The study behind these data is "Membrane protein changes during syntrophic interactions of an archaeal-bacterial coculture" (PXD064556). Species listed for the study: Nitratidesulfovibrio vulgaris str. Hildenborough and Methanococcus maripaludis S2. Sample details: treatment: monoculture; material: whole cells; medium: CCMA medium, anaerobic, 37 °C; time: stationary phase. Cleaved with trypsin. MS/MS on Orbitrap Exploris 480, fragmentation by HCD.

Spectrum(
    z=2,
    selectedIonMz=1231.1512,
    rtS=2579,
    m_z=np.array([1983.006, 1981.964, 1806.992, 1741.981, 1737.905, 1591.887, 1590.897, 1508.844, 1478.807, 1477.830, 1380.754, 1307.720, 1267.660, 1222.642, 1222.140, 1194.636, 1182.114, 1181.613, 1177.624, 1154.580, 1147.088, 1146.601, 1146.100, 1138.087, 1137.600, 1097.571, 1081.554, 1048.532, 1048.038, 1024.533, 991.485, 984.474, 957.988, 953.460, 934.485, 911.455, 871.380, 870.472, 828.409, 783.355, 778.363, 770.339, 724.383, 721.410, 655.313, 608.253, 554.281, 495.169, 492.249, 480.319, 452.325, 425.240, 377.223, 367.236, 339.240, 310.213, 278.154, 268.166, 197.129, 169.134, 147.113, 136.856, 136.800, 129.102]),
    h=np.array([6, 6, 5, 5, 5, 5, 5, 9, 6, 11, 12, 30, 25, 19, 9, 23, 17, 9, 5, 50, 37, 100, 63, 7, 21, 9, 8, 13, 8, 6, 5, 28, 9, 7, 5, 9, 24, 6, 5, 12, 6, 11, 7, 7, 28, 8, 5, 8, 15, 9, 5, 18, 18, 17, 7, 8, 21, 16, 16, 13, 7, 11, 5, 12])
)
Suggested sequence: VAPVIDENDKLIGIITDYDVMK (99%)
Modified residues: none
Elemental formula: C110H181N25O36S
Calculated mass: 2460.2822 Da
Share of listed intensity explained: 83%
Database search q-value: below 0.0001
Taxon: Methanococcus maripaludis
Order not shown by the fragments: D6-E7, N8-D9
Assignments: 147.11 -> y1, 278.15 -> y2, 377.22 -> y3, 492.25 -> y4, 655.31 -> y5, 770.34 -> y6, 871.38 -> y7, 984.47 -> y8, 1097.57 -> y9, 1154.58 -> y10, 1267.66 -> y11, 1380.75 -> y12, 1508.84 -> y13, 1737.91 -> y15, 1981.96 -> y17, 991.49 -> y17²⁺, 1048.04 -> y18²⁺, 1146.10 -> y20²⁺, 1181.61 -> y21²⁺, 268.17 -> b3, 367.24 -> b4, 480.32 -> b5, 724.38 -> b7, 953.46 -> b9, 1081.55 -> b10, 1194.64 -> b11, 1307.72 -> b12, 1477.83 -> b14, 1590.90 -> b15, 1806.99 -> b17, 129.10 -> y1-H2O, 1137.60 -> y20-NH3²⁺, 1177.62 -> b11-NH3, 339.24 -> a4, 452.33 -> a5, 1222.14 -> prec-H2O²⁺, 1222.64 -> prec-NH3²⁺, 169.13 -> internal-PV-CO, 197.13 -> internal-PV, 310.21 -> internal-PVI, 425.24 -> internal-PVID, 554.28 -> internal-PVIDE, 1048.53 -> y18²⁺+i, 1146.60 -> y20²⁺+i, 1182.11 -> y21²⁺+i, 1591.89 -> b15+i